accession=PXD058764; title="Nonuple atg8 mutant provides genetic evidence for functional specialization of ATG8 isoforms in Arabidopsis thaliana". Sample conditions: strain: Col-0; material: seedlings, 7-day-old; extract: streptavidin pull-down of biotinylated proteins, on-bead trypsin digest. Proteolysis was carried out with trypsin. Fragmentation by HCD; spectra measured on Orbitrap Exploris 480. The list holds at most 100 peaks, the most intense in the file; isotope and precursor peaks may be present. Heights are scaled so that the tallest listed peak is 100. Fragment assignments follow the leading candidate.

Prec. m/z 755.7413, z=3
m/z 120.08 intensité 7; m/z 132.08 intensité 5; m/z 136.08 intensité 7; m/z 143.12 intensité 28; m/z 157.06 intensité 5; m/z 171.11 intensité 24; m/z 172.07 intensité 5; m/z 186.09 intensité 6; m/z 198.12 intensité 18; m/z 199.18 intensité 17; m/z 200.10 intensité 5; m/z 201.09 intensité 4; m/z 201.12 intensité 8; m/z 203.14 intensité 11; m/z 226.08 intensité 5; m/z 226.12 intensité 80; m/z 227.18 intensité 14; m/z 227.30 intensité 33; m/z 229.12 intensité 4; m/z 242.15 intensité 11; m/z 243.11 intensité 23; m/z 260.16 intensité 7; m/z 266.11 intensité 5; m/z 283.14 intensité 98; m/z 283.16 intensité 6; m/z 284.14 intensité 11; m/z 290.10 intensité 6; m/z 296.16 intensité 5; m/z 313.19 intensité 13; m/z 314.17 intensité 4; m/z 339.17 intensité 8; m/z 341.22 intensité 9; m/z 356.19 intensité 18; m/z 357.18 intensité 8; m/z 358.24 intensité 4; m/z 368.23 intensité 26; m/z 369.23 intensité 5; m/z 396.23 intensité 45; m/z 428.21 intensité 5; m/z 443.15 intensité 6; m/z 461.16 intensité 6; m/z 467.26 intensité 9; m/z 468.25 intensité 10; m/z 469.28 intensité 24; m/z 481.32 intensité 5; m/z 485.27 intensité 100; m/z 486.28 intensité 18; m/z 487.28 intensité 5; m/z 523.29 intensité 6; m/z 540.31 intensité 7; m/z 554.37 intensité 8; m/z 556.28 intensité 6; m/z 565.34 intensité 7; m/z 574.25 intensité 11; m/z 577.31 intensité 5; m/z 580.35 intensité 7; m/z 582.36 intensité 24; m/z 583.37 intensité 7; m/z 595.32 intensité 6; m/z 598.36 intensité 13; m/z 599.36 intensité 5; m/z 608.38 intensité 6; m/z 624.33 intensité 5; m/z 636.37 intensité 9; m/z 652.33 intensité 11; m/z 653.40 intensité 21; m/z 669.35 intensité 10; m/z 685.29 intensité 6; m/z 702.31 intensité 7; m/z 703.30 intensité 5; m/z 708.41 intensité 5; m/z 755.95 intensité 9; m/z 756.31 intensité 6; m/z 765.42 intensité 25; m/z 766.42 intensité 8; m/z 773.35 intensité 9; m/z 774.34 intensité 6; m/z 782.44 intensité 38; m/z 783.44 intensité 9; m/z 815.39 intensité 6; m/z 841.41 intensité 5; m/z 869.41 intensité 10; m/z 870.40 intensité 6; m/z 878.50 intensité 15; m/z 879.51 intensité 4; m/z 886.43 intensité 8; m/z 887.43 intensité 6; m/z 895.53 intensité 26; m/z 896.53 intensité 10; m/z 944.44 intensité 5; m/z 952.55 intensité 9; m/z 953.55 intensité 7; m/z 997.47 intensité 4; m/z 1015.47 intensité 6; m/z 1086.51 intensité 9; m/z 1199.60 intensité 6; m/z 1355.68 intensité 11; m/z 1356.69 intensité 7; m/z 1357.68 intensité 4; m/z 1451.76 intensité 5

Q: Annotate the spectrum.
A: 203.14 is y2, 260.16 is y3, 485.27 is y5, 598.36 is y6, 227.18 is b2, 341.22 is b3, 469.28 is b4, 582.36 is b5, 653.40 is b6, 782.44 is b7, 895.53 is b8, 952.55 is b9, 1355.68 is b13, 242.15 is y3-H2O, 468.25 is y5-NH3, 565.34 is b5-NH3, 636.37 is b6-NH3, 765.42 is b7-NH3, 878.50 is b8-NH3, 199.18 is a2, 554.37 is a5, 283.14 is internal-PQG, 290.10 is internal-SSD, 296.16 is internal-LAE-H2O, 313.19 is internal-QLA, 314.17 is internal-LAE, 356.19 is internal-LNQ, 357.18 is internal-DLQ, 396.23 is internal-LPQG, 428.21 is internal-DLQA, 284.14 is internal-PQG M+1, 486.28 is y5 M+1, 487.28 is y5 M+2, 583.37 is b5 M+1, 599.36 is y6 M+1, 766.42 is b7-NH3 M+1, 783.44 is b7 M+1, 879.51 is b8-NH3 M+1, 896.53 is b8 M+1, 953.55 is b9 M+1, 1356.69 is b13 M+1, 1357.68 is b13 M+2

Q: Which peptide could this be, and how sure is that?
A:
1) LLNQLAEIGNSSDLQALPQGLA - 99%